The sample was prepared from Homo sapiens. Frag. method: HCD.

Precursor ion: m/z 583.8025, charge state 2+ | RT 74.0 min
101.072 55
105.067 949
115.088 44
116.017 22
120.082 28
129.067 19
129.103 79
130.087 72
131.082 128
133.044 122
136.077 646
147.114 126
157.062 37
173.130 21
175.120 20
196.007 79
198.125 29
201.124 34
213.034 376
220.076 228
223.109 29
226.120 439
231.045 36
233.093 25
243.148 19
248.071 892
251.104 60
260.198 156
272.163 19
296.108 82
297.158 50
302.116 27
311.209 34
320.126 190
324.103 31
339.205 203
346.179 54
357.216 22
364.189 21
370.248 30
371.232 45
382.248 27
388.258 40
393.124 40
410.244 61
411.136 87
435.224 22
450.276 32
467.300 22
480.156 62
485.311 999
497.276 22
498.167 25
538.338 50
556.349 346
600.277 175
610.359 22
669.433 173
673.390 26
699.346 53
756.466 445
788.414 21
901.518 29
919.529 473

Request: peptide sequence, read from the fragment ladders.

The precursor at m/z 583.8025, charge 2+, has a neutral mass of 1165.590 Da.

y fragments, read from the C-terminus, starting with one water and one proton (19.018):
y1 147.114: +128.096 = K
y2 260.198: +113.084 = L/I
y3 388.258: +128.060 = Q
y4 485.311: +97.053 = P
y5 556.349: +71.038 = A
y6 669.433: +113.084 = L/I
y7 756.466: +87.033 = S
y8 919.529: +163.063 = Y
The last y ion falls 247.07 short of MH+, which corresponds to tentatively C(+57.02) + S, order unknown

b-ion series, N-terminus onward, starting at 1.007 (a proton):
b2 248.071: +247.064 = tentatively C(+57.02) + S, order unknown
b3 411.136: +163.065 = Y
b4 498.167: +87.031 = S

Sequence with mass gaps: {247.064}YSLAPQLK. Each L may be isoleucine.

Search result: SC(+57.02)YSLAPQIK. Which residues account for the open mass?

- SC(+57.02): calculated 247.063, observed 247.064
The peptide's calculated mass is 1165.580 Da.

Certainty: near certain
Fragment matches: 101.072 is imm. Q, 129.103 is y1-H2O, 130.087 is y1-NH3, 133.044 is imm. C(cam), 136.077 is imm. Y, 147.114 is y1, 173.130 is int(SL-CO), 198.125 is int(PQ-CO), 201.124 is int(SL), 220.076 is a2, 223.109 is int(YS-CO), 226.120 is int(PQ), 233.093 is int(YS-H2O), 248.071 is b2, 251.104 is int(YS), 260.198 is y2, 272.163 is int(SLA), 296.108 is int(C(+57.02)Y-CO), 297.158 is int(APQ), 324.103 is int(C(+57.02)Y), 339.205 is int(PQI), 346.179 is int(YSL-H2O), 364.189 is int(YSL), 370.248 is y3-H2O, 371.232 is y3-NH3, 388.258 is y3, 393.124 is b3-H2O, 410.244 is int(LAPQ), 411.136 is b3, 435.224 is int(YSLA), 467.300 is y4-H2O, 480.156 is b4-H2O, 485.311 is y4, 498.167 is b4, 556.349 is y5, 669.433 is y6, 756.466 is y7, 901.518 is y8-H2O, 919.529 is y8